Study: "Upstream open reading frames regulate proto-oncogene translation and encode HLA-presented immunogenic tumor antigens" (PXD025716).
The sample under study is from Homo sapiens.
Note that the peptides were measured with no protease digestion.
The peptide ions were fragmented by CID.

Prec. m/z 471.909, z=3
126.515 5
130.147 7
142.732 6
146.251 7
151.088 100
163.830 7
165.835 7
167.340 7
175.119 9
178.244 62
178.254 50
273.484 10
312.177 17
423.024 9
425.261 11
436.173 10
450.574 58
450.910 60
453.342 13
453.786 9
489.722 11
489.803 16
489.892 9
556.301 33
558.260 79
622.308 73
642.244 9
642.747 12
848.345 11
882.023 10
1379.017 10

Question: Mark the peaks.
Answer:
175.119: y1
312.177: y2
425.261: y3
556.301: y4
558.260: y8 2+
622.308: y9 2+
450.574: p-CH4SO 3+
450.910: p-CH4SO 3+ 13C

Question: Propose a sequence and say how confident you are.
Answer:
- GIKPEWM[Oxidation]MIHR (0.98)

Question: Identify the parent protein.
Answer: Chromodomain-helicase-DNA-binding protein 5 (CHD5, Q8TDI0), residues 586 to 596 (not unique: other genes encoding it, 1).

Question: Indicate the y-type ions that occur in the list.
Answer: y1, y2, y3, y4, y8 and y9.

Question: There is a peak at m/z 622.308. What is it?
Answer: m/z 622.308 corresponds to y9 2+, i.e. the last 9 residues (KPEWMMIHR), charge 2+.